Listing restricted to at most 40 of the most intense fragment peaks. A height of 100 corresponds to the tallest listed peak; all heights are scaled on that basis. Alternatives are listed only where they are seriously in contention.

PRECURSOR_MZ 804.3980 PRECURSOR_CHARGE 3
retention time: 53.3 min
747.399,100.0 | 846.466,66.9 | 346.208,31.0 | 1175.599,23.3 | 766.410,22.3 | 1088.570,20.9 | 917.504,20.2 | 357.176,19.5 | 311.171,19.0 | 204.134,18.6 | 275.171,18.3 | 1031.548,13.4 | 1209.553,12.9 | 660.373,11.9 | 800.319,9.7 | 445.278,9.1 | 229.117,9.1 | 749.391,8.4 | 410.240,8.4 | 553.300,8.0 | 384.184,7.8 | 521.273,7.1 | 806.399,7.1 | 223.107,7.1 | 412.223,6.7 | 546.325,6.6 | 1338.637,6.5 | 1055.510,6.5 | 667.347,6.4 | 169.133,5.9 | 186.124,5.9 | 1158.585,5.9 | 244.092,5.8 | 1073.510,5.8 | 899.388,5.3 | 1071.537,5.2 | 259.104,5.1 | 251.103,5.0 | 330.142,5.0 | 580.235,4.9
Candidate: LDQPVNVGYSYSGNAVSNTVAAGK, probability 99%
PTMs: none
Calculated mass: 2410.1765 Da
Precursor error: -1.8 ppm
Explained intensity: 86%
Source protein: Carboxypeptidase (SMACR_01911, A0A8S8ZX07)
Residues: 228-251
Species: Sordaria macrospora
Neutral mass: 2410.172 Da
Fragment annotation:
747.399,100.0 <y8> | 846.466,66.9 <y9> | 346.208,31.0 <y4> | 1175.599,23.3 <y13> | 766.410,22.3 <b7> | 1088.570,20.9 <y12> | 917.504,20.2 <y10> | 357.176,19.5 <b3> | 311.171,19.0 <int. PVN> | 204.134,18.6 <y2> | 275.171,18.3 <y3> | 1031.548,13.4 <y11> | 1209.553,12.9 <?> | 660.373,11.9 <y7> | 800.319,9.7 <?> | 445.278,9.1 <y5> | 229.117,9.1 <b2> | 749.391,8.4 <?> | 410.240,8.4 <int. PVNV> | 553.300,8.0 <b5> | 384.184,7.8 <?> | 521.273,7.1 <?> | 806.399,7.1 <b8-NH3> | 223.107,7.1 <int. YS-CO> | 412.223,6.7 <?> | 546.325,6.6 <y6> | 1338.637,6.5 <?> | 1055.510,6.5 <b10-H2O> | 667.347,6.4 <b6> | 169.133,5.9 <?> | 186.124,5.9 <y2-H2O> | 1158.585,5.9 <y13-NH3> | 244.092,5.8 <int. DQ> | 1073.510,5.8 <?> | 899.388,5.3 <?> | 1071.537,5.2 <y12-NH3> | 259.104,5.1 <int. SGN> | 251.103,5.0 <int. YS> | 330.142,5.0 <int. SGNA> | 580.235,4.9 <?>

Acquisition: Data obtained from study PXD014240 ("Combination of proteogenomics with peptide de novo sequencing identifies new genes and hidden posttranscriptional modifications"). The sample was sourced from Sordaria macrospora. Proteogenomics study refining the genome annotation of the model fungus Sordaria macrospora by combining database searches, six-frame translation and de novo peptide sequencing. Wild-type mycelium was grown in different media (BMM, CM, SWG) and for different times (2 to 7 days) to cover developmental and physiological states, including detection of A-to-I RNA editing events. The sample: strain: R19027 (wild type); genotype: wild type; genome: PRJNA391581; material: mycelium; time: 7 days; medium: BMM liquid medium; method: trypsin digestion, pH 8. Proteins were subjected to digestion with trypsin.